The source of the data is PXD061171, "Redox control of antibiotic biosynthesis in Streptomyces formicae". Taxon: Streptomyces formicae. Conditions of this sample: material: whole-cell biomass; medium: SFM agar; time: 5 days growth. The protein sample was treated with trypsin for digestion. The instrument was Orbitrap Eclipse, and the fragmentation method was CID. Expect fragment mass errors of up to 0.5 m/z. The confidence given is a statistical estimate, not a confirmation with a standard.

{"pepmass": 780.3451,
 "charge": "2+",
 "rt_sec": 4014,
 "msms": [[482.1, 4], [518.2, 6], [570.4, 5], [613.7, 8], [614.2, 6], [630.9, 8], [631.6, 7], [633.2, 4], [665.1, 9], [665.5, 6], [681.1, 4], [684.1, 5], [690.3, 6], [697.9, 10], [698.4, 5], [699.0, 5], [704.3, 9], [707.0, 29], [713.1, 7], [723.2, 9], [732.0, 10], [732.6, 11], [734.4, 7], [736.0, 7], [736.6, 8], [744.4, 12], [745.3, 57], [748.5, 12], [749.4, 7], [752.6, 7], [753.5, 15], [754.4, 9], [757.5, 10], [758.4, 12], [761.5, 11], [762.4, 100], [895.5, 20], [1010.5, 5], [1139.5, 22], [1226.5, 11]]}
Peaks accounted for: 665.1 [y6] | 895.5 [b5] | 1010.5 [b6] | 1139.5 [b7] | 1226.5 [b8]
Putative IDs:
  [+304.2071]-SM[+15.9949]GWLDESGEE (prob. 0.90)
Calculated monoisotopic mass: 1558.6782 Da | Precursor error: -1.6 ppm | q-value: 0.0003 | Source protein: Glycerol kinase (glpK, A0A291Q433) | Measured neutral mass: 1558.676 Da | Residues the ladder does not order: S1-L5, G9-E11